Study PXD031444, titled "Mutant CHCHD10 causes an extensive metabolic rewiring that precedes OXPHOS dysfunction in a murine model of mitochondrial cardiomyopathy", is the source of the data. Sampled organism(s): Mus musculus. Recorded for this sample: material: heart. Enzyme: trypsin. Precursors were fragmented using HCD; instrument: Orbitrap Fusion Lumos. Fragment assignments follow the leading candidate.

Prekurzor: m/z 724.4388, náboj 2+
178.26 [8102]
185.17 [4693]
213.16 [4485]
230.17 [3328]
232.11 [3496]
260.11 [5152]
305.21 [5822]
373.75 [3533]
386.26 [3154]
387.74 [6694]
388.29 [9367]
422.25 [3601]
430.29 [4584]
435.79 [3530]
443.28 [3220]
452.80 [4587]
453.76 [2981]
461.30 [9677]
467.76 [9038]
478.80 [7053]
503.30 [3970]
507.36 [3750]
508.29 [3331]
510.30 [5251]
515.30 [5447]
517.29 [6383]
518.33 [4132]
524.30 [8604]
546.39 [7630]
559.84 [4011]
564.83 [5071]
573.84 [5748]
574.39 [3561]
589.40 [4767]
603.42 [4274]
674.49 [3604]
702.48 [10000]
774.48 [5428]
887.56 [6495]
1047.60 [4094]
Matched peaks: 305.21 (intact tag), 515.30 (b8-H2O^2), 524.30 (b8^2), 546.39 (b2), 564.83 (b9-H2O^2), 573.84 (b9^2), 589.40 (internal K[+304.2071]GV), 603.42 (b3), 674.49 (a4), 702.48 (b4), 887.56 (b7), 1047.60 (b8)
Proposed sequence: IK[+304.2071]GVGGAC[+57.0215]VLVA
Certainty: confident, 99%
PTMs: a TMTpro tag on K2 and carbamidomethylation on C8; Molecular formula: C58[13C]7H115N15[15N]2O17S; Theoretical neutral mass: 1446.8553 Da; Share of listed intensity explained: 34%; Cleavages seen: 6 of 11; Protein match: Large ribosomal subunit protein uL15 (Rpl27a, P14115); Organism: Mus musculus; Order taken from the database: I1-K2, G5-A7, L10-A12